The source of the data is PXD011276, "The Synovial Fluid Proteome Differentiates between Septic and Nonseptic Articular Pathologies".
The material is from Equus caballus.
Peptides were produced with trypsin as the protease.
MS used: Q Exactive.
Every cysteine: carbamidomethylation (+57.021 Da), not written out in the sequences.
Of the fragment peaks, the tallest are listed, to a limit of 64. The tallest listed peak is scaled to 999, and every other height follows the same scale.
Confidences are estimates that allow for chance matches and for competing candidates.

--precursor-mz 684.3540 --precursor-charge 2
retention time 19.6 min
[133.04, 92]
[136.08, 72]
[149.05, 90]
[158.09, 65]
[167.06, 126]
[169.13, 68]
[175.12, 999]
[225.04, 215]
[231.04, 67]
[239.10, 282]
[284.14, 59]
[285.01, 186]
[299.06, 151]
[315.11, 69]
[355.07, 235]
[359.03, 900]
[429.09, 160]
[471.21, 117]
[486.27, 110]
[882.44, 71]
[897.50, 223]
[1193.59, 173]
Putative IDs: {"CPGRPWKPVDR": 0.90}
PTMs: only the fixed ones
Chemical formula: C60H94N20O15S
Precursor mass error: +0.5 ppm
Cleavages seen: 4 of 10
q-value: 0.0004
Protein: Thiol proteinase inhibitor (KNG1, A0A5F5PUE2)
Residues: 623-633
Observed mass: 1366.693 Da
Fragment annotation: 133.04 [a1]; 158.09 [y1-17]; 175.12 [y1]; 284.14 [internal PW]; 315.11 [b3]; 471.21 [b4]; 486.27 [y4]; 882.44 [b7]; 897.50 [y7]; 1193.59 [b10]